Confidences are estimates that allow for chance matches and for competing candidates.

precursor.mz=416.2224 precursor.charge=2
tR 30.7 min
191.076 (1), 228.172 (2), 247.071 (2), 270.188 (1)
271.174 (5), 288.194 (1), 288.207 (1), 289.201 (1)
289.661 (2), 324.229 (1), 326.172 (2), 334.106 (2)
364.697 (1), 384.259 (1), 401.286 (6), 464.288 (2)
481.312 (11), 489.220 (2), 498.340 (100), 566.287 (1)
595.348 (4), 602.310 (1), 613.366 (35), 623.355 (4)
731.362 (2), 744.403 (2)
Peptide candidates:
1. SMDPLLR, probability 0.98
Molecular formula: C35H62N10O11S
Calculated monoisotopic mass: 830.4320 Da
Bonds covered: 4 of 6
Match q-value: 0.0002
Source protein: Short chain dehydrogenase (CCNA_01728, A0A0H3C836)
Residues: 131-137
Protein's organism: Caulobacter vibrioides
Neutral mass: 830.430 Da
Residues whose order the peaks leave open: L5-R7
What each peak is: y2-NH3+ (271.17) | internal PLL (324.23) | internal DPL (326.17) | b3+ (334.11) | y3-NH3+ (384.26) | y3+ (401.29) | y4-NH3+ (481.31) | y4+ (498.34) | y5+ (613.37) | y6+ (744.40)

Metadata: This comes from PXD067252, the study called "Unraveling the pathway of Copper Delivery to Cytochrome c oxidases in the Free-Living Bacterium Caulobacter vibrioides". Organism of origin: Caulobacter vibrioides NA1000. The sample: strain: NA1000; material: whole cells. Cleaved with trypsin. Instrument | timsTOF Pro.